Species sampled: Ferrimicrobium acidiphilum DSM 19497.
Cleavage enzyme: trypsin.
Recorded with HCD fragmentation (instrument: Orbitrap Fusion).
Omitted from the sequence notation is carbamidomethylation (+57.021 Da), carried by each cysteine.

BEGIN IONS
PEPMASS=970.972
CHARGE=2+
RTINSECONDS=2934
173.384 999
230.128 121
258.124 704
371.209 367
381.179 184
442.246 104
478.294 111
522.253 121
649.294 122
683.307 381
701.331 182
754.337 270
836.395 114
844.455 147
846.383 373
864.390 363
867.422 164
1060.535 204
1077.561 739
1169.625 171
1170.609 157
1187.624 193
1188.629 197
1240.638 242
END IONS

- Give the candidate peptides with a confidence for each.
  AWIADGSYPLLATSNFGAS
Conf.: almost certain
Runners-up: none

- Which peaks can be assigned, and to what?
  230.13 = a2; 258.12 = b2; 371.21 = b3; 381.18 = y4; 442.25 = b4; 683.31 = y7; 701.33 = b7; 754.34 = y8; 836.40 = a8; 846.38 = b8-H2O; 864.39 = b8; 867.42 = y9; 1060.54 = y11-NH3; 1077.56 = y11; 1187.62 = b11; 1188.63 = b11 iso1; 1240.64 = y12

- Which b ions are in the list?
  b2, b3, b4, b7, b8 and b11.

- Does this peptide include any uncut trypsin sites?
  No.